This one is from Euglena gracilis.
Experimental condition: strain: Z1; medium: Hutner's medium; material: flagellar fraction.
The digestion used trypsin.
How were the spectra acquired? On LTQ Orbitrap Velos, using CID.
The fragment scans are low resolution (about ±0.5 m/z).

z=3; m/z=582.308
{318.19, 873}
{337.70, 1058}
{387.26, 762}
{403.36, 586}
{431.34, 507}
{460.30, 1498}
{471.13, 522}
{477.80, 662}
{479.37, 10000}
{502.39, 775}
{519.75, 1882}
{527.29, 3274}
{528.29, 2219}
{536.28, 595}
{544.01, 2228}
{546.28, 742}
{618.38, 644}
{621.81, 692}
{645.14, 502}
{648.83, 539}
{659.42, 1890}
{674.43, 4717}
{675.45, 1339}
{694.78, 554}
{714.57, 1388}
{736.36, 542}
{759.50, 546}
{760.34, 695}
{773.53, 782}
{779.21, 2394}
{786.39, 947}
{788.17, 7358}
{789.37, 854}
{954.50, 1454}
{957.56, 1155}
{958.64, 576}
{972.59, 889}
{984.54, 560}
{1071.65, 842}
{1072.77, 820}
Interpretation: AVFLDLEPSVVDE(cam)VR (low); or AVFLDLEPSVVD(cam)EVR (very low)
Too few site-determining ions to place the modification firmly.
Explained peaks (best match): y3 +E(cam)VR = 460.30, y5 +VD = 674.43, y5^2 = 337.70, y6 +V = 773.53, y6^2 = 387.26, y8 +PS = 957.56, y8^2 = 479.37, y9^2 +E = 544.01, y12^2 +LDL = 714.57, y13^2 +F = 788.17, b3 +AVF = 318.19, b4 +L = 431.34, b5 +D = 546.28, b6 +L = 659.42, b9 +EPS = 972.59, b10 +V = 1071.65, b10^2 = 536.28, b13^2 +VDE(cam) = 736.36, b14^2 +V = 786.39, y11-18^2 = 648.83, b9-18 = 954.50, b9-18^2 = 477.80, b10-18^2 = 527.29, a4 = 403.36, y5 isotope = 675.45, y8 isotope = 958.64